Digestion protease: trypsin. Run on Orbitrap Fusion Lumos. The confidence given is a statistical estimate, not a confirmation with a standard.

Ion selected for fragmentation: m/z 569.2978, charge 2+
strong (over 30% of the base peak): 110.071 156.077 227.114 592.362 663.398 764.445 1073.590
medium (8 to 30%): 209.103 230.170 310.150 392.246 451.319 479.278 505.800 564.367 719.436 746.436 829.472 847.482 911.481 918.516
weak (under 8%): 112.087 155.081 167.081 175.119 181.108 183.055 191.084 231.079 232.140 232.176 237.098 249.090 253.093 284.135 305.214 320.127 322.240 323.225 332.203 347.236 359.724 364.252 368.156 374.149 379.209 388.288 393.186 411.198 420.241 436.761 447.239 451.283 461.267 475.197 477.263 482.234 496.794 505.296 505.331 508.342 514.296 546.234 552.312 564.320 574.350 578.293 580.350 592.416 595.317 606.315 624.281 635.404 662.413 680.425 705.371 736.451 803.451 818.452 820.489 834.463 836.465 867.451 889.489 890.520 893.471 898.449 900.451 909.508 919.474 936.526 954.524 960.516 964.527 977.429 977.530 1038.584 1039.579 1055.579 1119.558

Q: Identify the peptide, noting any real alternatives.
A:
  (tmtpro)-SSLATM(ox)AH (almost certain)

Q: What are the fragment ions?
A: 156.077 y1, 227.114 y2, 374.149 y3, 475.197 y4, 546.234 y5, 392.246 b1, 479.278 b2, 592.362 b3, 663.398 b4, 764.445 b5, 911.481 b6, 209.103 y2-H2O, 310.150 y3-CH4SO, 411.198 y4-CH4SO, 482.234 y5-CH4SO, 595.317 y6-CH4SO, 461.267 b2-H2O, 574.350 b3-H2O, 746.436 b5-H2O, 847.482 b6-CH4SO, 893.471 b6-H2O, 918.516 b7-CH4SO, 364.252 a1, 451.283 a2, 564.367 a3, 635.404 a4, 736.451 a5, 231.079 int. TM(ox)-H2O, 249.090 int. TM(ox), 320.127 int. ATM(ox), 110.071 imm(H), 305.214 tag ion

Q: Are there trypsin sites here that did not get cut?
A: No site was missed.

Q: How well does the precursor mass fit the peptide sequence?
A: Against the calculated m/z of 569.2983, the error is -0.9 ppm.